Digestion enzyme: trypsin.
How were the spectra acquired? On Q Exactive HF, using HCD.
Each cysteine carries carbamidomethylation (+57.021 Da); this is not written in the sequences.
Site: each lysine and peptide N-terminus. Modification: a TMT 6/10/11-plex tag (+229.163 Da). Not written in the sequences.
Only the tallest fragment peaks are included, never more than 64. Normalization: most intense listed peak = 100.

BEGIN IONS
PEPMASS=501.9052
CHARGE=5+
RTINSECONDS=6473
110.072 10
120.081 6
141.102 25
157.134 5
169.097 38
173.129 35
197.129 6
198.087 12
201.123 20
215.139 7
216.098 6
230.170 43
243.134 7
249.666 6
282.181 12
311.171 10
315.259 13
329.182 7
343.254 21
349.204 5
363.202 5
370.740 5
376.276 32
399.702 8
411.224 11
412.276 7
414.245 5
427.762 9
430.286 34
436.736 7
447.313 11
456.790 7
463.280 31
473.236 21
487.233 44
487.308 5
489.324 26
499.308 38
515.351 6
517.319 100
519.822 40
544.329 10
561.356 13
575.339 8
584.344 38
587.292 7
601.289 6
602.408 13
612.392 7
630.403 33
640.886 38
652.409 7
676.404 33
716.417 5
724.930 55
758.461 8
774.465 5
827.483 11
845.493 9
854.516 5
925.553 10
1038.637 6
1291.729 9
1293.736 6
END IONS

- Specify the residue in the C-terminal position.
  Lysine, written K.

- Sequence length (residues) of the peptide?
  Residues: 19.

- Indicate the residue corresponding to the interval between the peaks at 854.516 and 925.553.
  The spacing comes out at 71.037. That corresponds to alanine (A), residue mass 71.037.

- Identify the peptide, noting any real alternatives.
  ISSIQSIVPALEIANAHRK
ID confidence: secure

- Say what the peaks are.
  110.072,imm(H)
141.102,int PA-CO
169.097,int PA
173.129,int SI-CO
197.129,int VP
198.087,int QS-H2O
201.123,int SI
215.139,int LE-CO
216.098,int QS
230.170,whole tag
243.134,int LE
282.181,int PAL
311.171,int SIQ-H2O
315.259,a1+
329.182,int SIQ
343.254,b1+
370.740,y4++
376.276,y1+
411.224,int PALE
412.276,b2-H2O+
427.762,y5++
430.286,b2+
463.280,y6++
489.324,a3+
499.308,b3-H2O+
515.351,y2-NH3+
517.319,b3+
519.822,y7++
575.339,y8-H2O++
584.344,y8++
602.408,a4+
612.392,b4-H2O+
630.403,b4+
640.886,y9++
652.409,y3-NH3+
676.404,y10++
716.417,y11-NH3++
724.930,y11++
758.461,b5+
774.465,y12++
827.483,b6-H2O+
845.493,b6+
854.516,y5+
925.553,y6+
1038.637,y7+

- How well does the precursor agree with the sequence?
  Against the calculated m/z of 501.9042, the error is +2.1 ppm.

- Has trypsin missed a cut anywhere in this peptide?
  Cleavage did not occur after R18; the total is 1.